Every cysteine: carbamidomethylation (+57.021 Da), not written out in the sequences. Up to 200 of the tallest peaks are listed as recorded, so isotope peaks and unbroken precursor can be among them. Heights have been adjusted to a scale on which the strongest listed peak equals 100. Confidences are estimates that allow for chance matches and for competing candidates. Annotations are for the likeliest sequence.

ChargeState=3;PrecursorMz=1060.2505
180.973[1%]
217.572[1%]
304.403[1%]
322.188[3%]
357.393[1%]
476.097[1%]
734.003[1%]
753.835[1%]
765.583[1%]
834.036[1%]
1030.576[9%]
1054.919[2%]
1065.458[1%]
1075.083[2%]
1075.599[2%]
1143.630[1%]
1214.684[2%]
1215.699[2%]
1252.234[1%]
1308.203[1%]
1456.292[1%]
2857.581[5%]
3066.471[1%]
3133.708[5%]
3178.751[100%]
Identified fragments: 322.19 is y2 +FR, 1030.58 is y9, 1143.63 is y10 +L, 1214.68 is y11 +A, 1075.08 is b21^2, 1308.20 is b26^2, 2857.58 is b28 +IE, 3178.75 is parent
Peptide: IRQTVNRGPGLGSTQGQTIALPAQGLIEFR [tentative, 60%]
Measured neutral mass: 3177.730 Da

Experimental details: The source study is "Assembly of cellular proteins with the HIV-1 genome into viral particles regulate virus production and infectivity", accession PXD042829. Sample: Homo sapiens. Experimental condition: strain: Jurkat Flp-In T-REx; material: GFP-trap immunoprecipitate from cell lysate. Enzymatic digestion was performed using trypsin. Data acquired on Q Exactive. These are deconvoluted peaks, so an ion of higher charge, the precursor included, can appear at its 1+ m/z.